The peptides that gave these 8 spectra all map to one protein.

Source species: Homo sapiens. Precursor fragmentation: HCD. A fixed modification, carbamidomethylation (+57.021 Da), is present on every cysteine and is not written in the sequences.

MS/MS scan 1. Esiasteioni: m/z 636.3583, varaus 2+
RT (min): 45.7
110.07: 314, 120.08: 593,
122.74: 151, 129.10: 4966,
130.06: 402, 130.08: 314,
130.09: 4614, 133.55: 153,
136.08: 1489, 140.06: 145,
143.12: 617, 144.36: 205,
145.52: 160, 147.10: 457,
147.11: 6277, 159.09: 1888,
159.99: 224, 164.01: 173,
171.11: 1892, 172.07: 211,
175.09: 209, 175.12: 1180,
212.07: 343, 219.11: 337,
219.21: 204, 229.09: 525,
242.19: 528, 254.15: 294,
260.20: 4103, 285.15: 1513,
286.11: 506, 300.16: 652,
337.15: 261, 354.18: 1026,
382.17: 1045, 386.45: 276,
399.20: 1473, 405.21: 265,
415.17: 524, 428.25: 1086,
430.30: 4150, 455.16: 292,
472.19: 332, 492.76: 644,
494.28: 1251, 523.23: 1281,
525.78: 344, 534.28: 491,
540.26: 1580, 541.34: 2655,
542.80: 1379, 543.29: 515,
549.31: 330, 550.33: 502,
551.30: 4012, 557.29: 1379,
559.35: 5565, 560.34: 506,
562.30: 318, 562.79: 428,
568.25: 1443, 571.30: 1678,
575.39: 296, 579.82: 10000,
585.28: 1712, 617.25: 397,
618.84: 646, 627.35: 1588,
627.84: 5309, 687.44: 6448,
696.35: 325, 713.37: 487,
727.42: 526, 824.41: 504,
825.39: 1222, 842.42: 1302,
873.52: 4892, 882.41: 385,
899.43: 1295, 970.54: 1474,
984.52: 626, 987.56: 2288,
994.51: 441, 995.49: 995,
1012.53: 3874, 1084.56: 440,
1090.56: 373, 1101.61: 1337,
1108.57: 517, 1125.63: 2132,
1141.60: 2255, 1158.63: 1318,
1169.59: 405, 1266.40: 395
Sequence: LGNNWKEGLLK
Estimated confidence: 99%
Labelled peaks: 129.10 y1-H2O, 130.09 y1-NH3, 143.12 a2, 147.11 y1, 159.09 Imm-W, 171.11 b2, 172.07 int. GN, 229.09 int. NN, 242.19 y2-H2O, 260.20 y2, 285.15 b3, 286.11 int. GNN, 300.16 int. EGL, 382.17 b4-NH3, 399.20 b4, 415.17 int. NNW, 428.25 y7-H2O^2+, 430.30 y4, 472.19 int. GNNW, 494.28 y8^2+, 541.34 y5-H2O, 542.80 y9-NH3^2+, 551.30 y9^2+, 557.29 a5, 559.35 y5, 568.25 b5-NH3, 571.30 y10-NH3^2+, 579.82 y10^2+, 585.28 b5, 627.35 precursor-H2O^2+, 627.84 precursor-NH3^2+, 687.44 y6, 696.35 b6-NH3, 713.37 b6, 824.41 b7-H2O, 825.39 b7-NH3, 842.42 b7, 873.52 y7, 882.41 b8-NH3, 899.43 b8, 970.54 y8-NH3, 984.52 a9, 987.56 y8, 994.51 b9-H2O, 995.49 b9-NH3, 1012.53 b9, 1084.56 y9-NH3, 1101.61 y9, 1108.57 b10-NH3, 1141.60 y10-NH3, 1158.63 y10

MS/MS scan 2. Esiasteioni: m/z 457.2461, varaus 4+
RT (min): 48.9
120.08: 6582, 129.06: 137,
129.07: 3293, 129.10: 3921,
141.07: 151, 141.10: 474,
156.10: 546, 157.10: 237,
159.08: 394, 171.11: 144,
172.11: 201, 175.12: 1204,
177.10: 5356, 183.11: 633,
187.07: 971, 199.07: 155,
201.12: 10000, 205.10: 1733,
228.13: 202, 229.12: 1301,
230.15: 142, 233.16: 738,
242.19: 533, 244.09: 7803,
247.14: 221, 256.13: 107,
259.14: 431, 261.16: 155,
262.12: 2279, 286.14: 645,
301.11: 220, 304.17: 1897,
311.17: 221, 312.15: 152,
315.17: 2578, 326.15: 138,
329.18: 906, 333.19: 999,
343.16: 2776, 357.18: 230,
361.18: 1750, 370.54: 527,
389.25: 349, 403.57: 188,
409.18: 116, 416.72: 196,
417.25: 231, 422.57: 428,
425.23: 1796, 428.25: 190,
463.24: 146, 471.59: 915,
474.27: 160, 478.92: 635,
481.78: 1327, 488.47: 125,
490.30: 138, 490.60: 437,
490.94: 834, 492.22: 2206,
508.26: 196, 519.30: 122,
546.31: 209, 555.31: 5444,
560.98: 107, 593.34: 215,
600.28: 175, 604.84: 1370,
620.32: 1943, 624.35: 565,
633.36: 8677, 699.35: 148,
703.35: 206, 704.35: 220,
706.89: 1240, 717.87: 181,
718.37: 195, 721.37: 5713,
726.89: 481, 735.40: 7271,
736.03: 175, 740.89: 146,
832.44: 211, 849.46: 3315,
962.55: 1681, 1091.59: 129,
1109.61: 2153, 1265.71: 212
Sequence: GADIGFGVFLKTKMGER
Estimated confidence: 99%
Labelled peaks: 120.08 Imm-F, 129.07 b2, 129.10 int. GV-CO, 157.10 int. GV, 159.08 int. AD-CO, 171.11 int. IG, 175.12 y1, 177.10 int. GF-CO, 187.07 int. AD, 201.12 int. DI-CO, 205.10 int. GF, 229.12 int. DI, 230.15 int. KT, 233.16 int. FL-CO, 242.19 int. LK, 244.09 b3, 247.14 int. VF, 261.16 int. FL, 262.12 int. GFG, 286.14 int. DIG, 304.17 y2, 329.18 a4, 357.18 b4, 361.18 y3, 370.54 y9^3+, 389.25 int. FLK, 403.57 y10^3+, 416.72 y7-NH3^2+, 417.25 int. GVFL, 422.57 y11^3+, 425.23 y7^2+, 471.59 y12^3+, 481.78 y8^2+, 490.30 int. FLKT, 490.60 y13^3+, 492.22 y4, 546.31 y9-H2O^2+, 555.31 y9^2+, 600.28 b7-H2O, 604.84 y10^2+, 620.32 y5, 624.35 y11-H2O^2+, 633.36 y11^2+, 703.35 y6-H2O, 706.89 y12^2+, 721.37 y6, 726.89 y13-NH3^2+, 735.40 y13^2+, 832.44 y7-NH3, 849.46 y7, 962.55 y8, 1091.59 y9-H2O, 1109.61 y9, 1265.71 y11

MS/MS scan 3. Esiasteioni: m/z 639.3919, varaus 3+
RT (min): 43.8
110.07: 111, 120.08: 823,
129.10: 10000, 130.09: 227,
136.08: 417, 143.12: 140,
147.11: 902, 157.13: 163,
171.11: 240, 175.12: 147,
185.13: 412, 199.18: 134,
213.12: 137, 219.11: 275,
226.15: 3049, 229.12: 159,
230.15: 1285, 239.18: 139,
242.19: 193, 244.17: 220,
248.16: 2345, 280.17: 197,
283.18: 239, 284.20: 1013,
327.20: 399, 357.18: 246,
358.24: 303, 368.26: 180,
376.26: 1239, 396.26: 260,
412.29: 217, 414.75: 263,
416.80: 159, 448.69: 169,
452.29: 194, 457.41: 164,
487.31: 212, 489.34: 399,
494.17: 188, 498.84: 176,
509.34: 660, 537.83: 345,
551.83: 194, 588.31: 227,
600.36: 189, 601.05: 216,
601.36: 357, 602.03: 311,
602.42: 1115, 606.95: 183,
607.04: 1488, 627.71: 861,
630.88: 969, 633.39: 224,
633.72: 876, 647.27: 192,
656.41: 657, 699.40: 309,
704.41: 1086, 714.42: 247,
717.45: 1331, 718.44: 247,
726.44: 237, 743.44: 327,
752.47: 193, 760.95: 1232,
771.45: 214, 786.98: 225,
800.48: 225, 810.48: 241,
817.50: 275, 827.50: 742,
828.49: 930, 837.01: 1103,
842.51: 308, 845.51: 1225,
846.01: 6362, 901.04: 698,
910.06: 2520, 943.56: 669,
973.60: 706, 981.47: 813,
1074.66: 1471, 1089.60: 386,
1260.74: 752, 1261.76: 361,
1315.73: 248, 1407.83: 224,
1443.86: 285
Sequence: PKGLLFSVTKQDLLKTK
Estimated confidence: 99%
Labelled peaks: 120.08 Imm-F, 129.10 y1-H2O, 130.09 y1-NH3, 143.12 int. GL-CO, 147.11 y1, 171.11 int. GL, 226.15 b2, 229.12 int. DL, 230.15 y2-H2O, 242.19 int. LK, 248.16 y2, 283.18 b3, 284.20 int. GLL, 357.18 int. QDL, 358.24 y3-H2O, 368.26 a4, 376.26 y3, 396.26 b4, 412.29 int. KGLL, 414.75 y7-NH3^2+, 487.31 y8^2+, 489.34 y4, 509.34 b5, 537.83 y9^2+, 600.36 b11^2+, 602.42 y5, 607.04 y16^3+, 630.88 y11^2+, 633.39 precursor-H2O^3+, 633.72 precursor-NH3^3+, 656.41 b6, 704.41 y12^2+, 714.42 b13^2+, 717.45 y6, 743.44 b7, 760.95 y13^2+, 817.50 y14^2+, 827.50 y7-H2O, 828.49 y7-NH3, 837.01 y15-H2O^2+, 842.51 b8, 845.51 y7, 846.01 y15^2+, 901.04 y16-H2O^2+, 910.06 y16^2+, 943.56 b9, 973.60 y8, 1074.66 y9, 1260.74 y11, 1407.83 y12

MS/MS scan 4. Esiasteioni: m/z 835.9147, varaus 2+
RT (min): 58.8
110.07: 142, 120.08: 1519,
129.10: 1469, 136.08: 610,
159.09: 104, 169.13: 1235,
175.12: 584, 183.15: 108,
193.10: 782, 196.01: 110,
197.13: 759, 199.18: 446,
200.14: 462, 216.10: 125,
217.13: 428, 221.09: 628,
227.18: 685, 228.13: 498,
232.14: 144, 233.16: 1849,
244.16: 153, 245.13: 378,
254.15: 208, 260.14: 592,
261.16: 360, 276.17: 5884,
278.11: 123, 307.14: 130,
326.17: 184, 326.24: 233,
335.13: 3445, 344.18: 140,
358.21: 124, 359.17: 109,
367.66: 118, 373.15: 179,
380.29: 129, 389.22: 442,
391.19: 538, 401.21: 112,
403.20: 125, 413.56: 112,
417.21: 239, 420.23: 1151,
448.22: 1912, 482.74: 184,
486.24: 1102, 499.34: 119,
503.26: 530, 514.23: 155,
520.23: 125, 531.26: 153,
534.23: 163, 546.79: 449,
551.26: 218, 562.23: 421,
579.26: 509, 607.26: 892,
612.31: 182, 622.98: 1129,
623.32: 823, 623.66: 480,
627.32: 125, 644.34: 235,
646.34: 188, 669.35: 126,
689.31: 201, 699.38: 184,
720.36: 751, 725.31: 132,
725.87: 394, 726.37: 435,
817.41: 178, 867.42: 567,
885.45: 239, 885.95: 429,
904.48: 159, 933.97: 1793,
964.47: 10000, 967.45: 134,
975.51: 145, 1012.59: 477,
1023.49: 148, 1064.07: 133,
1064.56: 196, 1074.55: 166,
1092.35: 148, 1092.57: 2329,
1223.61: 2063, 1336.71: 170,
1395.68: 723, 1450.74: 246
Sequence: GYNLMKPFLSEDTR
Estimated confidence: 99%
Labelled peaks: 120.08 Imm-F, 136.08 Imm-Y, 175.12 y1, 193.10 a2, 200.14 int. NL-CO, 217.13 int. PF-CO, 221.09 b2, 228.13 int. NL, 233.16 int. FL-CO, 245.13 int. PF, 260.14 int. MK, 261.16 int. FL, 276.17 y2, 278.11 int. YN, 307.14 a3, 335.13 b3, 358.21 int. PFL, 359.17 int. NLM, 391.19 y3, 420.23 a4, 448.22 b4, 482.74 y8^2+, 520.23 y4, 546.79 y9^2+, 551.26 a5, 562.23 b5-NH3, 579.26 b5, 607.26 y5, 612.31 y10^2+, 689.31 int. PFLSED, 720.36 y6, 725.87 y12^2+, 726.37 y12^2+ M+1, 867.42 y7, 964.47 y8, 1064.56 b9, 1074.55 y9-H2O, 1092.57 y9, 1223.61 y10, 1336.71 y11, 1395.68 b12, 1450.74 y12

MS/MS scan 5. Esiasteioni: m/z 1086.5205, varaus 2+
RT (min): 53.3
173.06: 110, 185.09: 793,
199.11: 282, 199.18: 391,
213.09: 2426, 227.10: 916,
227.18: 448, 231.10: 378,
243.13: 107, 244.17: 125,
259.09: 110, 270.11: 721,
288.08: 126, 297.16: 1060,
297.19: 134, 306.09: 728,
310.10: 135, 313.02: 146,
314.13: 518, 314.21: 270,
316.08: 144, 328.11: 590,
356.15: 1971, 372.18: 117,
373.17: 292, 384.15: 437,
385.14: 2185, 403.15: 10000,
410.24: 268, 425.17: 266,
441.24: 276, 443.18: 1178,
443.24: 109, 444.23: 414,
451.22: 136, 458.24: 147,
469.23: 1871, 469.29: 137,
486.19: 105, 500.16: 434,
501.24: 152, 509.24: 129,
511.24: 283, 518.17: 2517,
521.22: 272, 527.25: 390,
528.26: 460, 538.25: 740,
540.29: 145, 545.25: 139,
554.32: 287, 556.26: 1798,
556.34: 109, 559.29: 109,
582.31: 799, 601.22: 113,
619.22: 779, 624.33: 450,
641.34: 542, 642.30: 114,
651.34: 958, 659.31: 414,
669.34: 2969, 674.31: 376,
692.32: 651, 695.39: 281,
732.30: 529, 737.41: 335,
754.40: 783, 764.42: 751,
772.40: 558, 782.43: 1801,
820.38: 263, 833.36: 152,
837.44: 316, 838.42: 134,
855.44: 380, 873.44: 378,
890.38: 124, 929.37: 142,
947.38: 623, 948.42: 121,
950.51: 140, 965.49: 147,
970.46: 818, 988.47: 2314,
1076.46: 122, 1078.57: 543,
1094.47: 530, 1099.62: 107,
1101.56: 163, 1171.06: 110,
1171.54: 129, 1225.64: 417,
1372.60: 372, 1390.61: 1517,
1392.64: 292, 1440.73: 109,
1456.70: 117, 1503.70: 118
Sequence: LISPEELPAQFGGTLTDPDGN(deam)
Estimated confidence: 99%
Labelled peaks: 173.06 y2-H2O, 185.09 int. SP, 199.11 int. PE-CO, 199.18 a2, 213.09 int. DP, 227.10 int. PE, 227.18 b2, 231.10 int. EE-CO, 243.13 int. EL, 259.09 int. EE, 270.11 int. PDG, 288.08 y3-H2O, 297.16 int. PAQ, 306.09 y3, 314.13 int. SPE, 314.21 b3, 328.11 int. DPD, 356.15 int. PEE, 372.18 int. EEL, 385.14 y4-H2O, 403.15 y4, 410.24 int. LPAQ, 443.18 int. SPEE, 444.23 int. PAQF, 469.23 int. PEEL, 500.16 y5-H2O, 501.24 int. PAQFG, 518.17 y5, 601.22 y6-H2O, 619.22 y6, 651.34 b6-H2O, 669.34 b6, 732.30 y7, 764.42 b7-H2O, 782.43 b7, 833.36 y8, 890.38 y9, 929.37 y10-H2O, 950.51 b9, 1076.46 y11-H2O, 1078.57 b10, 1094.47 y11, 1225.64 b11, 1372.60 y14-H2O, 1390.61 y14, 1440.73 b14, 1503.70 y15

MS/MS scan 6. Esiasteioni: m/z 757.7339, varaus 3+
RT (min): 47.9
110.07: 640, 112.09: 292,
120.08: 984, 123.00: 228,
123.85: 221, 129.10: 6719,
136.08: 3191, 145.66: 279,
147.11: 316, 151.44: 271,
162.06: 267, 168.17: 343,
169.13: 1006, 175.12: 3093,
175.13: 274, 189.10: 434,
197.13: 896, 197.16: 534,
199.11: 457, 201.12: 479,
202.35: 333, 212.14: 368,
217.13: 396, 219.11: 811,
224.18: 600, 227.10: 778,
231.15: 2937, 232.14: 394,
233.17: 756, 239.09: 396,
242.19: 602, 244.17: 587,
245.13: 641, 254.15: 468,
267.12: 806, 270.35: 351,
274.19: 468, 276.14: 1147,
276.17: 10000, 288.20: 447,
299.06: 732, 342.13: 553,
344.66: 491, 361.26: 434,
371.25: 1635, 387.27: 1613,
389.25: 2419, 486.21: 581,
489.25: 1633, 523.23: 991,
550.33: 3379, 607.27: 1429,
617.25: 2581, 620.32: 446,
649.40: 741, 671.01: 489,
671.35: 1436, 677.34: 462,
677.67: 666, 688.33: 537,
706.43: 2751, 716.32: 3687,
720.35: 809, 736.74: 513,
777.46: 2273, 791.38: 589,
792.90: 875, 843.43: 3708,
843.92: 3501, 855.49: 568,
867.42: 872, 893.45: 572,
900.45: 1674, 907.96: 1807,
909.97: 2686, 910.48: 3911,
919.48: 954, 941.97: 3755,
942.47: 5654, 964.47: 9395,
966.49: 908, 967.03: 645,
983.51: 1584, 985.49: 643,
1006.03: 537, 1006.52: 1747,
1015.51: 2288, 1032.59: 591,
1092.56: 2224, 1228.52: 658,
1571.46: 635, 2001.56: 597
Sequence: KLFPVGYNLM(ox)KPFLSEDTR
Estimated confidence: 99%
Labelled peaks: 112.09 Imm-R-NH3, 120.08 Imm-F, 136.08 Imm-Y, 175.12 y1, 224.18 b2-H2O, 242.19 b2, 254.15 int. PVG, 276.17 y2, 361.26 a3, 371.25 b3-H2O, 389.25 b3, 607.27 y5, 620.32 y10^2+, 677.34 y17^3+, 677.67 y17^3+ M+1, 720.35 y6, 843.92 y14^2+, 867.42 y7, 893.45 y15^2+, 909.97 y16-CH4SO^2+, 910.48 y16-CH4SO^2+ M+1, 941.97 y16^2+, 942.47 y16^2+ M+1, 964.47 y8, 983.51 y17-CH4SO^2+, 1015.51 y17^2+, 1032.59 b9, 1092.56 y9

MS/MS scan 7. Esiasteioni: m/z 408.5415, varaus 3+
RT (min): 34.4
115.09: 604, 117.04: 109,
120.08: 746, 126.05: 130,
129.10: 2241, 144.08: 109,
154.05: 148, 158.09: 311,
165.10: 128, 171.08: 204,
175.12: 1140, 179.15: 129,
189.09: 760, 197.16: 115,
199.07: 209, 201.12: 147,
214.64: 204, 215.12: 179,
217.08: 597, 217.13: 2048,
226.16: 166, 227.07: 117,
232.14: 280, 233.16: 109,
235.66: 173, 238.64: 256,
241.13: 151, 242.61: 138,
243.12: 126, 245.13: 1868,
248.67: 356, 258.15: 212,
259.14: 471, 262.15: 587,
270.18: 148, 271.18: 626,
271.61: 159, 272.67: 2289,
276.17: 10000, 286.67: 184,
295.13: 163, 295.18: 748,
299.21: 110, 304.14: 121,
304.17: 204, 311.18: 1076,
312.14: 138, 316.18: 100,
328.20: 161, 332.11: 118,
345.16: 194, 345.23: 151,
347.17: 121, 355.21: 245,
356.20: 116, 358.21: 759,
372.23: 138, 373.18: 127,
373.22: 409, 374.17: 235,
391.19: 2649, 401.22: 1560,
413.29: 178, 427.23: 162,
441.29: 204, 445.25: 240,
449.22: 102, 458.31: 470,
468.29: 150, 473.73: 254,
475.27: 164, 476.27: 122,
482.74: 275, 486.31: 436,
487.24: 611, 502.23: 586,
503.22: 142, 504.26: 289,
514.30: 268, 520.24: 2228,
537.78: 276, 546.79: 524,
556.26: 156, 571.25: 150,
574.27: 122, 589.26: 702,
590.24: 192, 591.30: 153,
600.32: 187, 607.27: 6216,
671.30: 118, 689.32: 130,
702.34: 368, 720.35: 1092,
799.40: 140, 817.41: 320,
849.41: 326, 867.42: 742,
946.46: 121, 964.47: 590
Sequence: MKPFLSEDTR
Estimated confidence: 99%
Labelled peaks: 120.08 Imm-F, 158.09 y1-NH3, 175.12 y1, 189.09 int. SE-CO, 199.07 int. SE-H2O, 201.12 int. LS, 217.08 int. SE, 217.13 int. PF-CO, 226.16 int. KP, 243.12 b2-NH3, 245.13 int. PF, 258.15 y2-H2O, 259.14 y2-NH3, 276.17 y2, 295.13 y5-H2O^2+, 304.14 y5^2+, 332.11 int. SED, 358.21 int. PFL, 373.18 y3-H2O, 373.22 int. KPF, 374.17 y3-NH3, 391.19 y3, 445.25 int. PFLS, 473.73 y8-H2O^2+, 476.27 a4, 482.74 y8^2+, 486.31 int. KPFL, 487.24 b4-NH3, 502.23 y4-H2O, 504.26 b4, 520.24 y4, 537.78 y9-H2O^2+, 546.79 y9^2+, 589.26 y5-H2O, 590.24 y5-NH3, 600.32 b5-NH3, 607.27 y5, 689.32 int. PFLSED, 702.34 y6-H2O, 720.35 y6, 849.41 y7-H2O, 867.42 y7, 946.46 y8-H2O, 964.47 y8

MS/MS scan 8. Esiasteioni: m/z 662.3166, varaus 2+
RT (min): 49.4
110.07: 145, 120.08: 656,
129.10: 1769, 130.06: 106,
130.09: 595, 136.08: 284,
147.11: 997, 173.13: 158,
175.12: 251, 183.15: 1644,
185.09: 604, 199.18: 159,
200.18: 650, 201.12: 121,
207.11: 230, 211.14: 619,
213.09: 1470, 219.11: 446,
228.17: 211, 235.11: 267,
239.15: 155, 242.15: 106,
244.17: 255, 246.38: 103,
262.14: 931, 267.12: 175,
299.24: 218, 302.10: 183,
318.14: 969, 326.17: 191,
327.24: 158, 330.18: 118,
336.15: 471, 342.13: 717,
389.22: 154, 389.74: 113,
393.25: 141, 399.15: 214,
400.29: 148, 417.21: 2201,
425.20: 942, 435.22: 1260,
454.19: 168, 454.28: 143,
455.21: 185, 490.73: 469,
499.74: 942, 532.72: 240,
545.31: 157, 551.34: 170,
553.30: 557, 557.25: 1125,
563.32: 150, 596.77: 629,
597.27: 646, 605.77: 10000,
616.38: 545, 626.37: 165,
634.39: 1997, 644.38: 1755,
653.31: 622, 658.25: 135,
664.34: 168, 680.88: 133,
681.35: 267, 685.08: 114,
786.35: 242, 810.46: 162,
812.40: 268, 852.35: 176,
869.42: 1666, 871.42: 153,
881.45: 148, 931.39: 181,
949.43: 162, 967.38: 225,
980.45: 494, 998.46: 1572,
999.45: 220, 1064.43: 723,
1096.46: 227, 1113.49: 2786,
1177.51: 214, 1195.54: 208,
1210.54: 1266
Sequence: LPDEGMQKYDK
Estimated confidence: 99%
Labelled peaks: 129.10 y1-H2O, 130.09 y1-NH3, 136.08 Imm-Y, 147.11 y1, 183.15 a2, 185.09 int. PD-CO, 211.14 b2, 213.09 int. PD, 262.14 y2, 302.10 int. DEG, 326.17 b3, 342.13 int. PDE, 399.15 int. PDEG, 425.20 y3, 455.21 b4, 490.73 y8-H2O^2+, 499.74 y8^2+, 553.30 y4, 557.25 y9^2+, 596.77 y10-H2O^2+, 597.27 y10-H2O^2+ M+1, 605.77 y10^2+, 653.31 precursor-H2O^2+, 658.25 int. PDEGMQ, 664.34 y5-NH3, 681.35 y5, 812.40 y6, 869.42 y7, 980.45 y8-H2O, 998.46 y8, 1096.46 y9-NH3, 1113.49 y9, 1177.51 b10, 1210.54 y10

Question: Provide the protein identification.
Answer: SEC14-like protein 3 (SEC14L3, Q9UDX4).

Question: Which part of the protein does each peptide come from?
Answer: PKGLLFSVTKQDLLKTK (108-124), KLFPVGYNLMKPFLSEDTR (196-214), GYNLMKPFLSEDTR (201-214), MKPFLSEDTR (205-214), LGNNWKEGLLK (220-230), LISPEELPAQFGGTLTDPDGN (231-251), GADIGFGVFLKTKMGER (311-327), LPDEGMQKYDK (385-395).

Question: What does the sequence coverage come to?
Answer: 96 of 400 residues covered (24%).